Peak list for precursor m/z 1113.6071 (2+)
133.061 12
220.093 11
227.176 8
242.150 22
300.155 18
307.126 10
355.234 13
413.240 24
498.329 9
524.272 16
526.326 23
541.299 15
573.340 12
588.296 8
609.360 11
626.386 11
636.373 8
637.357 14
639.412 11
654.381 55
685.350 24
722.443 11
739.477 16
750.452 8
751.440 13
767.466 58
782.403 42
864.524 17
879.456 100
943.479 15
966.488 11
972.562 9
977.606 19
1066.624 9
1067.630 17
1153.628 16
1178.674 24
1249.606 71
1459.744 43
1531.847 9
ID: LQLGELIPIPADSPPPPALSSN
P(correct): 0.99
Mods: none | Elemental formula: C101H164N24O32 | Theoretical neutral mass: 2225.1943 Da | Precursor mass error: +2.4 ppm | Protein match: Collagen alpha-1(XV) chain (COL15A1, P39059) | Species: Homo sapiens | Precursor neutral mass: 2225.200 Da
Peaks accounted for: 133.061 = y1 | 220.093 = y2 | 227.176 = internal-LI | 242.150 = b2 | 300.155 = internal-LGE | 307.126 = y3 | 355.234 = b3 | 413.240 = internal-LGEL | 524.272 = b5-NH3 | 541.299 = b5 | 573.340 = internal-PPPPAL | 588.296 = y6 | 626.386 = a6 | 636.373 = b6-H2O | 637.357 = b6-NH3 | 654.381 = b6 | 685.350 = y7 | 767.466 = b7 | 782.403 = y8 | 864.524 = b8 | 879.456 = y9 | 966.488 = y10 | 977.606 = b9 | 1249.606 = y13 | 1459.744 = y15

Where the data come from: The sample comes from Homo sapiens. Sample conditions: material: FFPE prostate tissue; method: super-SILAC spike-in, SAX fractionation, Q Exactive. Fragmentation | HCD.